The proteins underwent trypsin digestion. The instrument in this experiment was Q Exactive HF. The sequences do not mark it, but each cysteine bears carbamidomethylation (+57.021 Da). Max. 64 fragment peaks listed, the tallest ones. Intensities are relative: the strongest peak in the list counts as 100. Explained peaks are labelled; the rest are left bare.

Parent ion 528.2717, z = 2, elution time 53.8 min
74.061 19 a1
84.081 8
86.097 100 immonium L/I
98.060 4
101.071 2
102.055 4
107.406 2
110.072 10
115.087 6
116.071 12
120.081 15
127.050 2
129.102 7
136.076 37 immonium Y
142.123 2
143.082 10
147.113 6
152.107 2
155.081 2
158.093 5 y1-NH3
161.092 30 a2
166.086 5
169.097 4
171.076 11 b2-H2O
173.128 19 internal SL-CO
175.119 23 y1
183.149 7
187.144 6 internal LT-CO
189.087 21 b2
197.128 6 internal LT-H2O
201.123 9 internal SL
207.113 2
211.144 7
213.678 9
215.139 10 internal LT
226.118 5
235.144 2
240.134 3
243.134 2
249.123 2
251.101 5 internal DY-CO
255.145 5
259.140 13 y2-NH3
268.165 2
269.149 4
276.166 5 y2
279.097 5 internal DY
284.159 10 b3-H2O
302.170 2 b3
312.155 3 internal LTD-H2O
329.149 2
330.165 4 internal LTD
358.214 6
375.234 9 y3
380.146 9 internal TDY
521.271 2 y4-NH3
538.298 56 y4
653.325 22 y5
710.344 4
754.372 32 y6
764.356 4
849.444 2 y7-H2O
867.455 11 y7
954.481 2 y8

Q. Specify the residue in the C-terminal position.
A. Arginine, i.e. R.

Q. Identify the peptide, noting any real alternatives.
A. TSLTDYVTR
Estimated confidence: 99%
Competing matches: none in contention

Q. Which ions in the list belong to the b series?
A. b2 and b3.